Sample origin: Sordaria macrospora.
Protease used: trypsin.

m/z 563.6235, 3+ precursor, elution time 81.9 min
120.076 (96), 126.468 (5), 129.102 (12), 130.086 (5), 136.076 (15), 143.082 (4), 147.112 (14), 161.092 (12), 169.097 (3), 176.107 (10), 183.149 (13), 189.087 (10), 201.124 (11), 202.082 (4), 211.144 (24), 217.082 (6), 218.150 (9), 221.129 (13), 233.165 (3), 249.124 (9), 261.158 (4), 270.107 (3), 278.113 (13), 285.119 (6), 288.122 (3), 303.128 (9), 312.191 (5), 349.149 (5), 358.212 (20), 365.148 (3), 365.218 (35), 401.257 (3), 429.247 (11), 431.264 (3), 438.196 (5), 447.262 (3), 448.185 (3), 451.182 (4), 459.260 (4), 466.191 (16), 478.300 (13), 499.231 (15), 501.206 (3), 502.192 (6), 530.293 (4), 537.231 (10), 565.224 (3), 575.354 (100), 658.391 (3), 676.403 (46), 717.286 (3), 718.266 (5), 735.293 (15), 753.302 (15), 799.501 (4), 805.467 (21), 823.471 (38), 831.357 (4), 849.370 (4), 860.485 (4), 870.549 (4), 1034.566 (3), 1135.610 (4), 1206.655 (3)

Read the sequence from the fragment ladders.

With m/z 563.6235 and charge 3+, the precursor has a neutral mass of 1687.849 Da.

y series, C-terminal end first, starting from the mass of water plus a proton (19.018):
y1 147.112: +128.094 = K
y2 218.150: +71.038 = A
y3 365.218: +147.068 = F
y4 478.300: +113.082 = L/I
y5 575.354: +97.054 = P
y6 676.403: +101.049 = T
y7 823.471: +147.068 = F
Step from the final y ion to the whole peptide (MH+): 865.38 = residues not identified by this step

We read the b series from the N-terminus, starting from a proton (1.007):
b2 189.087: +188.080 = maybe G + M, or S + T; order not shown
b3 303.128: +114.041 = N
b4 466.191: +163.063 = Y
b5 537.231: +71.040 = A
b7 753.302: +216.071 = maybe D + T, or E + S; order not shown

Between the cleavages of b 753.302 and y 823.471, by the precursor mass: 113.09 = L/I

Putting the steps together: [188.080]NYA[216.071]LFTPLFAK. This is not a full sequence. Any L could be I.

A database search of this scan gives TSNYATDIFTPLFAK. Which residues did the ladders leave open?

TS weighs 188.080, for the gap of 188.080.
TD weighs 216.075, for the gap of 216.071.
Calculated mass 1687.846 Da; observed 1687.849 Da.

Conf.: almost certain
Peak annotations: y5+ = 575.354, y6+ = 676.403, y7+ = 823.471, y3+ = 365.218, internal PL = 211.144, y7-H2O+ = 805.467, internal PLF = 358.212, b4+ = 466.191, b7+ = 753.302, b7-H2O+ = 735.293, immonium Y = 136.076, y1+ = 147.112, internal PL-CO = 183.149, internal NY = 278.113, internal FT-CO = 221.129, y4+ = 478.300, y1-H2O+ = 129.102, a2+ = 161.092, internal PLFA = 429.247, y2-NH3+ = 201.124, b5+ = 537.231, b2+ = 189.087, b3+ = 303.128, y2+ = 218.150, internal FT = 249.124, internal TD = 217.082, b3-H2O+ = 285.119, y1-NH3+ = 130.086, internal NYA = 349.149, internal TPL = 312.191, a4+ = 438.196, internal SN = 202.082, internal YATD = 451.182, y10-NH3+ = 1135.610, b8-NH3+ = 849.370, internal IFTP = 459.260, internal IF = 261.158, internal SNY = 365.148, y6-H2O+ = 658.391, internal IF-CO = 233.165, y9-NH3+ = 1034.566, b4-H2O+ = 448.185, y11-NH3+ = 1206.655